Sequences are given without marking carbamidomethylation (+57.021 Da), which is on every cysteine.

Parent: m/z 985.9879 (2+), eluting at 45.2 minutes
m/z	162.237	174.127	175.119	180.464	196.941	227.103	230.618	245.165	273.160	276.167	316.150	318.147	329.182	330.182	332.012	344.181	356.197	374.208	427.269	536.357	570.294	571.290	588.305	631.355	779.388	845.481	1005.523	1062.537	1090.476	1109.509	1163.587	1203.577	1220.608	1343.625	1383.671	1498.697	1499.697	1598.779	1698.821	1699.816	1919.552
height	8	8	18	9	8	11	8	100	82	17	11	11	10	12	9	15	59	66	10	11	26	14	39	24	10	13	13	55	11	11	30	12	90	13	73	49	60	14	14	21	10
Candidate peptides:
  [Delta:H(2)C(2)]-VFTVDYGTGCTINQITR (0.75)
Measured neutral mass: 1969.961 Da
Ions assigned: 245.165 a2, 1220.608 y11, 273.160 b2, 1383.671 y12, 374.208 b3, 1499.697 y13 M+1, 356.197 b3-H2O, 1062.537 y9, 1498.697 y13, 588.305 b5, 1163.587 y10, 570.294 b5-H2O, 631.355 y5, 1699.816 y15 M+1, 175.119 y1, 276.167 y2, 1698.821 y15, 845.481 y7, 1005.523 y8, 1203.577 y11-NH3, 316.150 internal-TVD, 329.182 internal-TIN

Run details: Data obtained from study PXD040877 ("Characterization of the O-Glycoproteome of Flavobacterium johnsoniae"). The material is from Flavobacterium johnsoniae UW101. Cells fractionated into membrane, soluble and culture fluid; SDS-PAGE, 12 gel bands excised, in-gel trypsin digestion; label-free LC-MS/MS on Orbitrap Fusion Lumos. The sample: strain: UW101; extract: SDS-PAGE gel bands, trypsin digest. Digestion enzyme: trypsin. Instrument used: Orbitrap Fusion Lumos.